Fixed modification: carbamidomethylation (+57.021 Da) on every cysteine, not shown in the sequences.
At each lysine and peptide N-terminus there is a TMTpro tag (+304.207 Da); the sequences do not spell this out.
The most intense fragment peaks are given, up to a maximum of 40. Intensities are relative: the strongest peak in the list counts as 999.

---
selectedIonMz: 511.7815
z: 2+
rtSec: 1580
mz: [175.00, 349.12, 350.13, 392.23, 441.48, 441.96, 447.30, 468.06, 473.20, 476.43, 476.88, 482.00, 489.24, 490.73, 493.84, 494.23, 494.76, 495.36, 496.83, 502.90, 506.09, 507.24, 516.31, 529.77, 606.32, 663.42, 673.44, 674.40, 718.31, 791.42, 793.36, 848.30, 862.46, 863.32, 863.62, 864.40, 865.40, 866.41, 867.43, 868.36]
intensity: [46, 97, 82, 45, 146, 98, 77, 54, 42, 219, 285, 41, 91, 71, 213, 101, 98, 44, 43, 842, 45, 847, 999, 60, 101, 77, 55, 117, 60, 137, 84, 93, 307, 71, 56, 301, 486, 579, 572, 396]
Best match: SDVGQGR
Assignment confidence: 0.98
Not ruled out: none
Molecular formula: C35[13C]7H72N12[15N]2O15 | Monoisotopic mass: 1021.5477 Da | Intensity explained: 40% | Bonds covered: 6 of 6 | Species: Streptomyces formicae | Observed mass: 1021.548 Da | Order not shown by the fragments: none
Interpreted peaks: y1 at 175.00; y5 at 516.31; b1 at 392.23; b2 at 507.24; b3 at 606.32; b4 at 663.42; b5 at 791.42; b6 at 848.30; b2-18 at 489.24; precursor-18(2+) at 502.90

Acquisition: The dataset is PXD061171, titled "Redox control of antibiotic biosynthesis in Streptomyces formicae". The sample was obtained from Streptomyces formicae. Sample details: material: whole-cell biomass; medium: SFM agar; time: 5 days growth. Digest: trypsin. Setup: Orbitrap Eclipse, CID. Fragment m/z values are accurate only to about 0.5.